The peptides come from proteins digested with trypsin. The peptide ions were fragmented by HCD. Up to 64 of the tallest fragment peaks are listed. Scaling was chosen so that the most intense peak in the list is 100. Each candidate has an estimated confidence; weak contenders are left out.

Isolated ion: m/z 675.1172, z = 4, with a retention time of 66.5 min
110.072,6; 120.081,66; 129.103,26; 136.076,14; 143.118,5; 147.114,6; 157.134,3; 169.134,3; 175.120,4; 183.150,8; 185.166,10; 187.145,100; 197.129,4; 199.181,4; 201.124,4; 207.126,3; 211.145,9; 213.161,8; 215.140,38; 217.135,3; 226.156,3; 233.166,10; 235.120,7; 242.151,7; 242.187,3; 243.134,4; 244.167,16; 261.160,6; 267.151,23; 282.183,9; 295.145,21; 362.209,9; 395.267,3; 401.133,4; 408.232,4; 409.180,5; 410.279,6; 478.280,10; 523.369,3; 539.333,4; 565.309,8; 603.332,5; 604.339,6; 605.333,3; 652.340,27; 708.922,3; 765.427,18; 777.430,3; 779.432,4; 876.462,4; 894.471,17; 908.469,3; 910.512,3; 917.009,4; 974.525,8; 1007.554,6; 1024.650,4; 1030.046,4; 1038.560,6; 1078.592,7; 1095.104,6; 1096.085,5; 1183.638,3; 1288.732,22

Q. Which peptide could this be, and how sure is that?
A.
* TLFFLQDDSTLKPLAIELSSPHPK [99%]

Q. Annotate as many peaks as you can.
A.
  187.145 a2
  120.081 Imm-F
  215.140 b2
  652.340 y6
  129.103 y1-H2O
  267.151 FF-CO internal
  1288.732 y12
  295.145 FF internal
  765.427 y7
  894.471 y8
  244.167 y2
  478.280 y4
  233.166 LF-CO internal
  362.209 b3
  211.145 PL internal
  282.183 PLA internal
  565.309 y5
  974.525 y18(2+)
  183.150 PL-CO internal
  242.151 LQ internal
  1078.592 y10
  235.120 PH internal
  261.160 LF internal
  110.072 Imm-H
  1007.554 y9
  1095.104 y20(2+)
  410.279 KPLA internal
  1038.560 y19(2+)
  147.114 y1
  197.129 b2-H2O
  917.009 y17(2+)
  201.124 LS internal
  408.232 LFF internal
  243.134 IE internal
  1030.046 y19-NH3(2+)
  876.462 y8-H2O
  779.432 y21(3+)
  207.126 PH-CO internal
  708.922 y13(2+)
  395.267 PLAI internal
  226.156 y2-H2O
  242.187 LK internal

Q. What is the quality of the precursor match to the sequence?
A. Expected m/z 675.1179; deviation -1.0 ppm.

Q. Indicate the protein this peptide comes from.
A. Lipoxygenase (CFC21_032429, A0A9R1EZA0), residues 466 to 489 (other genes whose proteins hold it: 3).